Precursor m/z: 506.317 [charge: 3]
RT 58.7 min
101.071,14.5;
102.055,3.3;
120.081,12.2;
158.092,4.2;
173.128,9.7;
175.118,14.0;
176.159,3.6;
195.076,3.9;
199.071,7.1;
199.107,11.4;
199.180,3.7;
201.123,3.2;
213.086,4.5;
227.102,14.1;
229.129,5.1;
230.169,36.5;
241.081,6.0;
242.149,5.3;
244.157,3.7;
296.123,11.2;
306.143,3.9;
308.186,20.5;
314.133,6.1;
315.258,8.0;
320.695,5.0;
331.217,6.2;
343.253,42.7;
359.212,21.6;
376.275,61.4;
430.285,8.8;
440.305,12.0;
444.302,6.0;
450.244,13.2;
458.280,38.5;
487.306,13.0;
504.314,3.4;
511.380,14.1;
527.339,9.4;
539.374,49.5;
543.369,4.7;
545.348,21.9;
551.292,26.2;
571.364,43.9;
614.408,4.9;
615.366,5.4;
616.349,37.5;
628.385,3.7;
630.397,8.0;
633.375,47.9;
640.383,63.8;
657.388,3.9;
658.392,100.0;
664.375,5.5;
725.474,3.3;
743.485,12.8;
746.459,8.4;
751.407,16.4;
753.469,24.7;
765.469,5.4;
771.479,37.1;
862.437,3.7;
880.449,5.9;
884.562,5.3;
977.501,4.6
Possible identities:
1. [+229.1629]-EVLSLLQEK[+229.1629] 99%
Modified residues: a TMT 6/10/11-plex tag on the N-terminus and a TMT 6/10/11-plex tag on K9; Calculated mass: 1515.9278 Da; Intensity explained: 63%; Cleavages seen: 7 of 8; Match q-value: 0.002; Protein match: Monofunctional C1-tetrahydrofolate synthase, mitochondrial (MTHFD1L, Q6UB35); Position in protein: 84-92; Taxon: Homo sapiens; Order not fixed by the main ion series: Q7-E8
Interpreted peaks: 101.071 (imm Q); 102.055 (imm E); 173.128 (LS-CO internal); 201.123 (LS internal); 230.169 (cleaved tag); 242.149 (LQ internal); 244.157 (y2-H2O 2+); 308.186 (y3-H2O 2+); 331.217 (a1); 359.212 (b1); 376.275 (y1); 430.285 (a2); 458.280 (b2); 487.306 (y2-H2O); 543.369 (a3); 571.364 (b3); 615.366 (y3-H2O); 616.349 (y3-NH3); 630.397 (a4); 633.375 (y3); 640.383 (b4-H2O); 658.392 (b4); 743.485 (a5); 746.459 (y4); 753.469 (b5-H2O); 771.479 (b5); 884.562 (b6)
Likely also present: [+229.1629]-LPVPESITGFAR, charge 3, m/z 505.96; its peaks: 175.118 (y1); 440.305 (b2); 450.244 (y4); 539.374 (b3); 551.292 (y5); 664.375 (y6); 751.407 (y7); 765.469 (b5); 880.449 (y8); 977.501 (y9)

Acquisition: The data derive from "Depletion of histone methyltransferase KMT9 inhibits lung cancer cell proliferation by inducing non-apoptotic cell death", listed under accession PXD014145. The sample was sourced from Homo sapiens. The sample: strain: A549; material: cells; time: 3 days after transfection; medium: DMEM with 10% fetal calf serum; mixed conditions: siControl and siKMT9alpha knock-down, 4 replicates each. Proteolysis was carried out with trypsin. MS instrument: Q Exactive | fragmentation: HCD.